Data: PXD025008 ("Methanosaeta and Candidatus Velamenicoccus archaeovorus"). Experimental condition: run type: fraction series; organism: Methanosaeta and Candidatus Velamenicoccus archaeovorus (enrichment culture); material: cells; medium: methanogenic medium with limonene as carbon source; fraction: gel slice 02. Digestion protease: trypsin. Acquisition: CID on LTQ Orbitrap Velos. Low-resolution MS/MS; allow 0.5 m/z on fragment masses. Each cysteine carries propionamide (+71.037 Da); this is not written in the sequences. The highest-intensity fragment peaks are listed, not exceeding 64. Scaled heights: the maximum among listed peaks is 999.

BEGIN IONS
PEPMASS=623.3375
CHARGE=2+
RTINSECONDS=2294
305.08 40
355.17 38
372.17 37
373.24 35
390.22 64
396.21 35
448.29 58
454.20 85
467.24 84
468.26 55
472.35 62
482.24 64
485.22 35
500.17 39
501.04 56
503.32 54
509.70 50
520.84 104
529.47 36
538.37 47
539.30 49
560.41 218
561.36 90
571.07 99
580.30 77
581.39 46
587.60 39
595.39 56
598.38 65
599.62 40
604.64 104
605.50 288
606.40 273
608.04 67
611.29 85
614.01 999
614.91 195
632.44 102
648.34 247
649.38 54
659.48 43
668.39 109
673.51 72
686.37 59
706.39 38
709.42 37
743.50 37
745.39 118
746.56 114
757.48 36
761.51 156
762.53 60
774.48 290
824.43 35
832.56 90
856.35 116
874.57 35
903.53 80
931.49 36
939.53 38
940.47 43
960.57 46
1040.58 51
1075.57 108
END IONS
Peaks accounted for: 390.22 y3 +ENK | 503.32 y4 +I | 560.41 y5 +G | 673.51 y6 +L | 774.48 y7 +T | 960.57 y9 +SV | 1075.57 y10 +D | 472.35 b5 | 686.37 b7 +TL | 743.50 b8 +G | 856.35 b9 +I | 372.17 y3-H2O | 485.22 y4-H2O | 757.48 y7-NH3 | 355.17 b4-H2O | 454.20 b5-H2O | 668.39 b7-H2O | 614.01 parent-H2O 2+ | 561.36 y5 isotope
Potential peptides:
* AVDSVTLGIENK [99%]
Mods: none | Error: -0.6 ppm | Matched intensity: 42% | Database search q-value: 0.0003 | Order taken from the database: A1-V2, S4-V5, E10-K12